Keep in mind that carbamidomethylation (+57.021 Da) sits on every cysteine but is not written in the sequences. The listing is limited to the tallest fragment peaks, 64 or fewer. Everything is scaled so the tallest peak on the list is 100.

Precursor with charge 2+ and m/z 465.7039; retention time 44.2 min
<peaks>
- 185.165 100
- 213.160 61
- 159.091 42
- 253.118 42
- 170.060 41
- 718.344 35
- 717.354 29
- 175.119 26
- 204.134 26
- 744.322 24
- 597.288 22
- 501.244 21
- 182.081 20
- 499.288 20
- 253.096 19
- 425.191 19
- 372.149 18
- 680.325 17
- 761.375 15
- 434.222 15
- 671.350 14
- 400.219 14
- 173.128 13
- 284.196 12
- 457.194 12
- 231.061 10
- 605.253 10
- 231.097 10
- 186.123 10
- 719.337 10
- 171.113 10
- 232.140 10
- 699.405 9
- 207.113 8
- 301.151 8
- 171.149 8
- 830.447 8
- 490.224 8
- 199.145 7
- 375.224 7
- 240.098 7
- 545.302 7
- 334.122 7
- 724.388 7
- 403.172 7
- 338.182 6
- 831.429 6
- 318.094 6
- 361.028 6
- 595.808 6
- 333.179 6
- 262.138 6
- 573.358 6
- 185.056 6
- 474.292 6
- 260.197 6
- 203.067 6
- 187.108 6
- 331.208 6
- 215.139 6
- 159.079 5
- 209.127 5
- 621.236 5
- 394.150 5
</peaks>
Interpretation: WM(ox)YTEGK
ID confidence: near certain
Other contenders: none in contention
Mods: oxidation on M2 | Elemental formula: C42H59N9O13S | Cleavages seen: 5 of 6 | Order not shown by the fragments: G6-K7
Labelled peaks: y_2 at 204.134; y_3 at 333.179; y_4 at 434.222; y_5 at 597.288; y_6 at 744.322; b_2 at 334.122; y_2-H2O at 186.123; y_2-NH3 at 187.108; y_6-CH4SO at 680.325; p-NH3^2+ at 457.194; imm W at 159.091

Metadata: The sample was sourced from Aquifex aeolicus. Sample details: strain: VF5; material: cells; medium: SME mineral medium with thiosulfate under H2/CO2; time: late exponential phase; extract: total protein extract (5% SDS), S-Trap digestion. The proteins were cleaved with trypsin. Recorded with HCD fragmentation (instrument: Q Exactive).